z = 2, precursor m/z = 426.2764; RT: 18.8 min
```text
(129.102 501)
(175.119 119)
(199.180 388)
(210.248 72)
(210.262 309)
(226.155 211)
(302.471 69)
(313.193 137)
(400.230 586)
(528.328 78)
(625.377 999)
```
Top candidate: ILPKPQR [0.98]
Modified residues: none
Chemical formula: C39H70N12O9
Calculated mass: 850.5389 Da
Precursor mass error: -0.7 ppm
Protein: Small ribosomal subunit protein eS7 (rps-7, Q23312)
Residues: 99-105
Organism: Caenorhabditis elegans
Measured neutral mass: 850.538 Da
Labelled peaks:
175.119,y1
400.230,y3
528.328,y4
625.377,y5
313.193,y5(2+)
199.180,a2
226.155,internal-PK

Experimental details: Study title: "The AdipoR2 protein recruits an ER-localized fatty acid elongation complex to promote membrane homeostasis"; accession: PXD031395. The study's record names Caenorhabditis elegans and Homo sapiens. Recorded for this sample: material: whole worms; genotype: HA::PAQR-2 (endogenous tag); extract: anti-HA immunoprecipitate; method: Q Exactive HF, HCD. Proteolysis: trypsin. Fragment ions were generated by HCD.